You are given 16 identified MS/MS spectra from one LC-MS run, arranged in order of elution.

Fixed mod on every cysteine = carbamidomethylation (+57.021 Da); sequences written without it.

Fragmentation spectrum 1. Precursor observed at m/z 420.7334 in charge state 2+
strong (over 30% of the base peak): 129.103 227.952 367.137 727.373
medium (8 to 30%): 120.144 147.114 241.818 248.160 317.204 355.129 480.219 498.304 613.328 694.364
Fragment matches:
* 129.103 = y1-H2O
* 147.114 = y1
* 248.160 = y2
* 367.137 = internal NDH
* 480.219 = b4
* 498.304 = y4
* 613.328 = y5
* 727.373 = y6
Proposed sequence: LNDHLTK
Assignment confidence: 99%
Could also be: nothing close
Intensity explained: 57% | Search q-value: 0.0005 | Order taken from the database: none

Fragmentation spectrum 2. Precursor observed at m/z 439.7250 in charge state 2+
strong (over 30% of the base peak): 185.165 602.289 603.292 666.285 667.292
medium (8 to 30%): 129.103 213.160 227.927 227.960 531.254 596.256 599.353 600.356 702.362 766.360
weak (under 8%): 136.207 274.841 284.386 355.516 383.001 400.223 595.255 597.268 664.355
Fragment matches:
* 185.165 = a2
* 213.160 = b2
* 531.254 = y5-CH4SO
* 595.255 = y5
* 602.289 = y6-CH4SO
* 603.292 = b6
* 666.285 = y6
Proposed sequence: VLADGM(+15.99)TR
Assignment confidence: 90%
Could also be: nothing close
Intensity explained: 54% | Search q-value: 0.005 | Order taken from the database: V1-L2, D4-M6, T7-R8

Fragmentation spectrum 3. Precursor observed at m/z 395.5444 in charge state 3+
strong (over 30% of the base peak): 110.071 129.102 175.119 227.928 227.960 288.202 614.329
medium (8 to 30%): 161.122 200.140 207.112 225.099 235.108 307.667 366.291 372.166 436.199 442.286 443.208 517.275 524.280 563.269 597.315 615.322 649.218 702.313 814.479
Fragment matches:
* 110.071 = immonium H
* 175.119 = y1
* 200.140 = internal AK
* 207.112 = internal SF-CO
* 225.099 = b2
* 235.108 = internal SF
* 288.202 = y2
* 307.667 = y5++
* 372.166 = b3
* 443.208 = b4
* 517.275 = y4
* 524.280 = y9++
* 614.329 = y5
Proposed sequence: HSFAKPNDIR
Assignment confidence: 99%
Could also be: nothing close
Intensity explained: 61% | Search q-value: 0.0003 | Order taken from the database: N7-D8

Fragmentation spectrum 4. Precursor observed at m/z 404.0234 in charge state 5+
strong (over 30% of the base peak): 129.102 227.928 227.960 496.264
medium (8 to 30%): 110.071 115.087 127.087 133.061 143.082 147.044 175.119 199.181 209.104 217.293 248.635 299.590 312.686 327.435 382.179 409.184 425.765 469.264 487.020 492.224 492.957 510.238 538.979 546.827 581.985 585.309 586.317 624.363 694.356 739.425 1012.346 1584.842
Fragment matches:
* 110.071 = immonium H
* 115.087 = a2
* 143.082 = b2
* 175.119 = y1
* 248.635 = y4++
* 312.686 = y5++
* 382.179 = y3-NH3
* 425.765 = y7++
* 492.957 = y13+++
* 496.264 = y4
* 546.827 = y9++
* 624.363 = y5
Proposed sequence: AAMEHAGKQEILLKPHSR
Assignment confidence: 90%
Could also be: nothing close
Intensity explained: 38% | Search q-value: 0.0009 | Order taken from the database: M3-H5, A6-Q9, E10-I11, P15-S17

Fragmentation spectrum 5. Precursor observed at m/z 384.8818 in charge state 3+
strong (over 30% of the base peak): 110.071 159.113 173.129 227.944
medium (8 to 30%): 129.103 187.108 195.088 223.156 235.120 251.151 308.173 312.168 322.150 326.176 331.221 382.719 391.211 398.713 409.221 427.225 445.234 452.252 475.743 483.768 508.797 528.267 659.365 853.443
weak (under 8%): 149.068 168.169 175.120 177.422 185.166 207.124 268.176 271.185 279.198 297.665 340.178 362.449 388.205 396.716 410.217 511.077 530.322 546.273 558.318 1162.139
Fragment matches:
* 110.071 = immonium H
* 159.113 = a2
* 187.108 = b2
* 308.173 = internal IGH
* 312.168 = y3
* 391.211 = y4-H2O
* 398.713 = y7++
* 409.221 = y4
* 427.225 = y8++
* 445.234 = internal GHLH
* 483.768 = y9++
* 546.273 = y5
* 659.365 = y6
* 853.443 = y8
Proposed sequence: SVIGHLHPHGV
Assignment confidence: 99%
Could also be: nothing close
Intensity explained: 44% | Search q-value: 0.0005 | Order taken from the database: S1-V2, H9-V11

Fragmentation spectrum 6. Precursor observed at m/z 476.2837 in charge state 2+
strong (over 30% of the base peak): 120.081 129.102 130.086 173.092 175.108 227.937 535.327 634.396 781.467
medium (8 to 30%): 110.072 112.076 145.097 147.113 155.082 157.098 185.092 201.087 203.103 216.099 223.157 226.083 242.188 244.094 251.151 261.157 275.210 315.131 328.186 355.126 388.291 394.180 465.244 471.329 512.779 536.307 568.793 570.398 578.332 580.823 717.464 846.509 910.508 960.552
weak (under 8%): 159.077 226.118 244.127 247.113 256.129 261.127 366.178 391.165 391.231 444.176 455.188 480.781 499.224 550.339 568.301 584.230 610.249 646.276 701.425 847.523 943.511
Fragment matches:
* 110.072 = immonium H
* 129.102 = y1-H2O
* 130.086 = y1-NH3
* 147.113 = y1
* 223.157 = a2
* 244.127 = y2-NH3
* 251.151 = b2
* 261.157 = y2
* 328.186 = internal LDV
* 366.178 = b3
* 465.244 = b4
* 550.339 = a5
* 578.332 = b5
* 701.425 = y6
Proposed sequence: HLDVLINK
Assignment confidence: 99%
Could also be: nothing close
Intensity explained: 27% | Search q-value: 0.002 | Order taken from the database: H1-L2
Probable second peptide in the scan: TTAENEFVM(+15.99)LKK [z=3] - b2 203.103, y2 275.210, y3 388.291, y4 535.327, y5 634.396, y6 781.467, y7 910.508

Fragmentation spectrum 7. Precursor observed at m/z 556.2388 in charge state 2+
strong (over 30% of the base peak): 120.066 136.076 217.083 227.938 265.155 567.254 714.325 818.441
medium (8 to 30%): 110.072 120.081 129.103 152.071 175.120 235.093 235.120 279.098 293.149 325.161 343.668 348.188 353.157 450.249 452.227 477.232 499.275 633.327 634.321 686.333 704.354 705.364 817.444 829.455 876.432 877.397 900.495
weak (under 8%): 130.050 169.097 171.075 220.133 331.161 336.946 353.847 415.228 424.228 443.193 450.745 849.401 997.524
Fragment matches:
* 110.072 = immonium H
* 120.066 = y1
* 120.081 = immonium F
* 136.076 = immonium Y
* 217.083 = y2-H2O
* 235.093 = y2
* 325.161 = a4
* 353.157 = b4
* 452.227 = b5
* 567.254 = b6
* 714.325 = b7
Proposed sequence: SGAHVDFYDT
Assignment confidence: 99%
Could also be: nothing close
Intensity explained: 35% | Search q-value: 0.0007 | Order taken from the database: S1-H4

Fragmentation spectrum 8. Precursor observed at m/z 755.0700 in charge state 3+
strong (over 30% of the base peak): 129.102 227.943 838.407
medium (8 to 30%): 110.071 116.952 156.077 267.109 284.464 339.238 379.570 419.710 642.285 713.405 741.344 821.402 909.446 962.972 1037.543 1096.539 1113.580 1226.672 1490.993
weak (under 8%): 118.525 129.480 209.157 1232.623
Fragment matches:
* 110.071 = immonium H
* 156.077 = y1
* 267.109 = y2-H2O
* 339.238 = b3
* 419.710 = y8++
* 642.285 = y6
* 713.405 = b13++
* 741.344 = y7
* 838.407 = y8
* 909.446 = y9
* 962.972 = y18++
* 1037.543 = y10
* 1096.539 = b10-NH3
* 1113.580 = b10
* 1226.672 = b11
Proposed sequence: KPILNDTTTELKAPVGATQEH
Assignment confidence: 90%
Could also be: nothing close
Intensity explained: 55% | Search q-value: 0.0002 | Order taken from the database: K1-I3, L4-E10, G16-E20

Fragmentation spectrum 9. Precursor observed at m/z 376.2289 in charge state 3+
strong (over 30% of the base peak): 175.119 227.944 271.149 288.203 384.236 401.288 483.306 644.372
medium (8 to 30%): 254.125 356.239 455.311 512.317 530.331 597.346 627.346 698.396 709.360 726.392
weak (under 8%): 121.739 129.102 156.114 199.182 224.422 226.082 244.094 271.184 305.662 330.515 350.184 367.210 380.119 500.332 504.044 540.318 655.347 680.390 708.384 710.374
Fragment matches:
* 175.119 = y1
* 226.082 = internal NE-H2O
* 244.094 = internal NE
* 254.125 = b2-NH3
* 271.149 = b2
* 288.203 = y2
* 356.239 = a3
* 367.210 = b3-NH3
* 384.236 = b3
* 401.288 = y3
* 455.311 = a4
* 483.306 = b4
* 512.317 = y4-H2O
* 530.331 = y4
* 597.346 = b5
* 627.346 = y5-NH3
* 644.372 = y5
* 698.396 = a6
* 708.384 = b6-H2O
* 709.360 = b6-NH3
* 726.392 = b6
Proposed sequence: NRLVNELIR
Assignment confidence: 99%
Could also be: nothing close
Intensity explained: 83% | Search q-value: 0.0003 | Order taken from the database: N1-R2

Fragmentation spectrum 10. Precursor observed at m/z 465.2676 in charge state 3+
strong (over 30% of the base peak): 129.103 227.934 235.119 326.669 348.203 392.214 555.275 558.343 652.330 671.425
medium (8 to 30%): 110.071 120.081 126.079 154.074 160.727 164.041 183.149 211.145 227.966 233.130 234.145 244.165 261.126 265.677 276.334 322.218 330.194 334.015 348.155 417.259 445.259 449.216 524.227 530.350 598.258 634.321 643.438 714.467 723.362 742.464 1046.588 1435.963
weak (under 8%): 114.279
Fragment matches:
* 110.071 = immonium H
* 129.103 = y1-H2O
* 183.149 = a2
* 211.145 = b2
* 233.130 = internal PY-CO
* 234.145 = y2
* 235.119 = internal PH
* 261.126 = internal PY
* 326.669 = y6++
* 330.194 = b3-H2O
* 348.155 = internal PYS
* 348.203 = b3
* 392.214 = y4
* 417.259 = a4
* 445.259 = b4
* 555.275 = y5
* 558.343 = b5
* 634.321 = y6-H2O
* 652.330 = y6
* 671.425 = b6
* 714.467 = a7
* 723.362 = y7
* 742.464 = b7
* 1046.588 = y10
Proposed sequence: IPHPLIAPYSASK
Assignment confidence: 99%
Could also be: nothing close
Intensity explained: 67% | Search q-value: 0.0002 | Order taken from the database: I1-P2, S10-A11, S12-K13

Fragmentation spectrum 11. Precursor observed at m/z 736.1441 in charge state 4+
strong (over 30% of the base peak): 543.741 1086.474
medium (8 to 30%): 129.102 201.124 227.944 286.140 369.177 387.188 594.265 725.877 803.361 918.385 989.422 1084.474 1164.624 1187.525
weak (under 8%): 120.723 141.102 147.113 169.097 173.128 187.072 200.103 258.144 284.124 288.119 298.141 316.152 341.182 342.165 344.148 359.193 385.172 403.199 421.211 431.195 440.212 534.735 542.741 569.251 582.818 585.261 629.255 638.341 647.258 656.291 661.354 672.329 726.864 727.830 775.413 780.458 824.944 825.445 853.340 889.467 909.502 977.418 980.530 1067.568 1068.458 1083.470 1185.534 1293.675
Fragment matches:
* 129.102 = y1-H2O
* 141.102 = b3-H2O++
* 147.113 = y1
* 582.818 = y10++
* 638.341 = y11-H2O++
* 661.354 = b12++
* 725.877 = b13++
* 775.413 = b14++
* 780.458 = y6
* 824.944 = b15++
* 825.445 = b15++ M+1
* 889.467 = b16++
* 909.502 = y7
* 980.530 = b9
* 1067.568 = y9
* 1164.624 = y10
* 1293.675 = y11
Proposed sequence: VKAQYPGVHINNEVVEPSAEQITKYK
Assignment confidence: 90%
Could also be: nothing close
Intensity explained: 14% | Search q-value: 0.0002 | Order taken from the database: V1-H9, I10-N12, S18-A19, Q21-Y25

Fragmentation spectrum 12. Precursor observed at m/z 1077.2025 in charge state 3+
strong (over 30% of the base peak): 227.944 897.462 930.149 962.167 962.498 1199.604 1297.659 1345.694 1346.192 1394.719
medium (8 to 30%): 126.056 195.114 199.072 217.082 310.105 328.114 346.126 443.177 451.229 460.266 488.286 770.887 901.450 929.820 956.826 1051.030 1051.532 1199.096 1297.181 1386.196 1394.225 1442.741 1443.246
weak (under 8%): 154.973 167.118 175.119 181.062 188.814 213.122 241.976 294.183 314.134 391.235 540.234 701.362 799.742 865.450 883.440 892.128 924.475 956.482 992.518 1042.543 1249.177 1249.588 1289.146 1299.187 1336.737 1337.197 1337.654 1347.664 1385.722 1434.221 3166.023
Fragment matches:
* 175.119 = y1
* 199.072 = b2-H2O
* 217.082 = b2
* 294.183 = internal PPV
* 314.134 = internal SEP
* 328.114 = b3-H2O
* 346.126 = b3
* 391.235 = internal PPPV
* 443.177 = b4
* 451.229 = y7++
* 460.266 = y3
* 488.286 = internal PPPPV
* 540.234 = b5
* 770.887 = y14++
* 883.440 = y7-H2O
* 901.450 = y7
* 962.167 = y27+++
* 962.498 = y27+++ M+1
* 1051.030 = b21++
* 1199.096 = y22++
* 1199.604 = y22++ M+1
* 1297.181 = y24++
* 1337.197 = y25-NH3++
* 1345.694 = y25++
* 1346.192 = y25++ M+1
* 1385.722 = y26-NH3++
* 1394.225 = y26++
* 1394.719 = y26++ M+1
* 1434.221 = y27-NH3++
* 1442.741 = y27++
* 1443.246 = y27++ M+1
Proposed sequence: (+42.01)-SSEPPPPVPAQPPTHQPSGGLLDTPQDRER
Assignment confidence: 90%
Could also be: nothing close
Intensity explained: 66% | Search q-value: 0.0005 | Order taken from the database: S1-S2, P7-V8, P9-Q16, P17-L21, L22-D23, T24-D27, R28-E29

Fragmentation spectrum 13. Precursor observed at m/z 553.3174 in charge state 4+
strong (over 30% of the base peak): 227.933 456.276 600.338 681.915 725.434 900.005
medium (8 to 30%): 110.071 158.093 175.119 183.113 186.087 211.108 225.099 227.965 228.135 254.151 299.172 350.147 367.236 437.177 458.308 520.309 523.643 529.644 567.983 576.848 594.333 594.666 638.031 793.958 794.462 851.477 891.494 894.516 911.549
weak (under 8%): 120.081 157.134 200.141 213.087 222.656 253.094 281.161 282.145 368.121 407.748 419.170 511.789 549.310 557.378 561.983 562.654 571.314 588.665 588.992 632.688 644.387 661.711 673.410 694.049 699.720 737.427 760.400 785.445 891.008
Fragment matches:
* 110.071 = immonium H
* 158.093 = y1-NH3
* 175.119 = y1
* 186.087 = internal NA
* 200.141 = a2
* 211.108 = b2-NH3
* 213.087 = internal PD
* 222.656 = y3++
* 225.099 = internal HS
* 228.135 = b2
* 253.094 = internal DH
* 281.161 = b3-H2O
* 282.145 = b3-NH3
* 299.172 = b3
* 350.147 = internal PDH
* 407.748 = y7++
* 437.177 = internal PDHS
* 456.276 = y8++
* 511.789 = y9-NH3++
* 520.309 = y9++
* 529.644 = y14+++
* 567.983 = y15+++
* 576.848 = y10++
* 600.338 = y16+++
* 638.031 = y17+++
* 644.387 = y5
* 661.711 = y18+++
* 673.410 = y12-NH3++
* 681.915 = y12++
* 699.720 = y19+++
* 725.434 = y13++
* 785.445 = y14-NH3++
* 793.958 = y14++
* 794.462 = y14++ M+1
* 851.477 = y15++
* 891.494 = y16-NH3++
* 894.516 = y8-NH3
* 900.005 = y16++
* 911.549 = y8
Proposed sequence: LNALPDHSPLLQPGLAELRR
Assignment confidence: 99%
Could also be: nothing close
Intensity explained: 74% | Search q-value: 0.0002 | Order taken from the database: P9-L10, G14-L15, A16-E17, L18-R19

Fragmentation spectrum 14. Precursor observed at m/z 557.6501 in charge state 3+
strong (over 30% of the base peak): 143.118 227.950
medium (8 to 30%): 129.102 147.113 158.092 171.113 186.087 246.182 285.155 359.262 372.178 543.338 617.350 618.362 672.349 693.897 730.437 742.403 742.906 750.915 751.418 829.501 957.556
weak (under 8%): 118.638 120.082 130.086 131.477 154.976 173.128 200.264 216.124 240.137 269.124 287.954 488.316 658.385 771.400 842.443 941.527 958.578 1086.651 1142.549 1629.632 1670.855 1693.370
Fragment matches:
* 129.102 = y1-H2O
* 130.086 = y1-NH3
* 143.118 = a2
* 147.113 = y1
* 158.092 = internal NA-CO
* 171.113 = b2
* 186.087 = internal NA
* 246.182 = y2
* 285.155 = b3
* 359.262 = y3
* 372.178 = internal LEE
* 488.316 = y4
* 543.338 = y9++
* 617.350 = y5
* 658.385 = y11++
* 693.897 = y12++
* 730.437 = y6
* 742.403 = y13-NH3++
* 742.906 = y13-NH3++ M+1
* 750.915 = y13++
* 751.418 = y13++ M+1
* 829.501 = y7
* 842.443 = b8
* 957.556 = y8
Proposed sequence: GINATEKQVLEEIVK
Assignment confidence: 99%
Could also be: nothing close
Intensity explained: 70% | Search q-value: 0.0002 | Order taken from the database: G1-I2, T5-E6

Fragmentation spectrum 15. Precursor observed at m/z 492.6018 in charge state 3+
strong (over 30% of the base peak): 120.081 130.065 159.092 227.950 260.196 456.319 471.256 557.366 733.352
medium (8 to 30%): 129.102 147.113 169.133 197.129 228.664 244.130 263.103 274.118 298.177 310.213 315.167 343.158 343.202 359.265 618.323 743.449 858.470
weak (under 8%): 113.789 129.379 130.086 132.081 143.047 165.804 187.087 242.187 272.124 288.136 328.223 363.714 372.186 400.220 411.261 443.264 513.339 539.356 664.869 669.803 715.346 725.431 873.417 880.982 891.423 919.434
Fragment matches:
* 120.081 = immonium F
* 129.102 = y1-H2O
* 130.086 = y1-NH3
* 147.113 = y1
* 159.092 = immonium W
* 169.133 = internal PV-CO
* 197.129 = internal PV
* 228.664 = y4++
* 242.187 = y2-H2O
* 244.130 = b2
* 260.196 = y2
* 263.103 = internal FD
* 272.124 = internal DVG
* 288.136 = internal WT
* 298.177 = internal TPV
* 310.213 = internal PVL
* 343.202 = b3
* 359.265 = y3
* 363.714 = y6-NH3++
* 400.220 = b4
* 411.261 = internal TPVL
* 443.264 = a5
* 456.319 = y4
* 471.256 = b5
* 539.356 = y5-H2O
* 557.366 = y5
* 618.323 = b6
* 715.346 = b7-H2O
* 725.431 = y6-H2O
* 733.352 = b7
* 743.449 = y6
* 858.470 = y7
* 919.434 = b8
Proposed sequence: KDVGAFDWTPVLK
Assignment confidence: 99%
Could also be: nothing close
Intensity explained: 77% | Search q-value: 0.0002 | Order taken from the database: K1-D2

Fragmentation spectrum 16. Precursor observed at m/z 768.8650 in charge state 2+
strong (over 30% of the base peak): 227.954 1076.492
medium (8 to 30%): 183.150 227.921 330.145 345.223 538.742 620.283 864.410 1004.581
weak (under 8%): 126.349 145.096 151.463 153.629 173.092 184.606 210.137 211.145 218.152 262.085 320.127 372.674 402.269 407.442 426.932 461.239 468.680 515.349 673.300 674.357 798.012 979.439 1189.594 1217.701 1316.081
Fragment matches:
* 330.145 = b3-H2O
* 345.223 = y3
* 461.239 = b4
* 538.742 = y9++
* 620.283 = y5
* 864.410 = y7
* 979.439 = y8
* 1076.492 = y9
Proposed sequence: YSPIPDMLCDLGR
Assignment confidence: 90%
Could also be: nothing close
Intensity explained: 39% | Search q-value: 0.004 | Order taken from the database: Y1-I4, M7-L8, C9-D10, L11-R13

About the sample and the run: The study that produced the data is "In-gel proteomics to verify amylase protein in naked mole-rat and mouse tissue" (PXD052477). Species listed for the study: Mus musculus and Heterocephalus glaber. Sample conditions: extract: in-gel tryptic digest. The protease used was trypsin. MS instrument: Orbitrap Exploris 480 | fragmentation: HCD.